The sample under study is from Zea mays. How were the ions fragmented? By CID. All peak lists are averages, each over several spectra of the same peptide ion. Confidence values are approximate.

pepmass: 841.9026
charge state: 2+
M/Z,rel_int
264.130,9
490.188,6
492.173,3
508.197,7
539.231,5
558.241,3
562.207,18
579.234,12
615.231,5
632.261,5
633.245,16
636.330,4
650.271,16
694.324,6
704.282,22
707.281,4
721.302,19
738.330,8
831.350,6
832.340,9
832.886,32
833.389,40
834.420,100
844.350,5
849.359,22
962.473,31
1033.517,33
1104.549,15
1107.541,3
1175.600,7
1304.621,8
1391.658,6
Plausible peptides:
1. QYSEAAAQPTSTTTAR | 0.99
Formula: C69H111N21O28
Matched intensity: 91%
Peaks accounted for: 834.420 (y_8), 833.389 (parent-17^2), 1033.517 (y_10), 832.886 (parent-18^2), 962.473 (y_9), 849.359 (b_8), 704.282 (b_7-17), 721.302 (b_7), 562.207 (b_5-17), 650.271 (b_6), 633.245 (b_6-17), 1104.549 (y_11), 579.234 (b_5), 832.340 (b_8-17), 264.130 (a_2), 1304.621 (y_13), 1175.600 (y_12), 508.197 (b_4), 831.350 (b_8-18), 490.188 (b_4-18), 1391.658 (y_14), 632.261 (b_6-18), 636.330 (y_6)